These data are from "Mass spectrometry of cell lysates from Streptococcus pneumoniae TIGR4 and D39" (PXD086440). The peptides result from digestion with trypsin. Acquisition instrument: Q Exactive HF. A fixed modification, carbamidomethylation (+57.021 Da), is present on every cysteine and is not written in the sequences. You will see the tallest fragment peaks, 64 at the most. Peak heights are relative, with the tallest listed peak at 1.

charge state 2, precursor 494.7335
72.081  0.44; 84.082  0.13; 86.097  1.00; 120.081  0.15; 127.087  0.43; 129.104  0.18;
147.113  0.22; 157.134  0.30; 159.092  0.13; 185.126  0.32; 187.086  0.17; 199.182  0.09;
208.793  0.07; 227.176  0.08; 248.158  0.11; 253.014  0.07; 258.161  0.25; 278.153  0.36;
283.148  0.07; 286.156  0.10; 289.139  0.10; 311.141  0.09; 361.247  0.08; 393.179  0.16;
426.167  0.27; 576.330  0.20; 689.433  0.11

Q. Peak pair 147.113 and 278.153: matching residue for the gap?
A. The gap comes to 131.040. The residue that fits is methionine (M), residue mass 131.040.

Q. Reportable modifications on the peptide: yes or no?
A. No.

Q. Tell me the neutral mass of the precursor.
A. 987.452 Da = 2 × (m/z − 1.00728).

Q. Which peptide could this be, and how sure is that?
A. VWFYDMK
ID confidence: 0.90
Next best: none close

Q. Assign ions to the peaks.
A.
- 147.113: y1
- 278.153: y2
- 393.179: y3
- 286.156: b2
- 129.104: y1-H2O
- 258.161: a2
- 426.167: int FYD
- 72.081: Imm-V
- 84.082: Imm-K-NH3
- 120.081: Imm-F
- 159.092: Imm-W

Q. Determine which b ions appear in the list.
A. b2.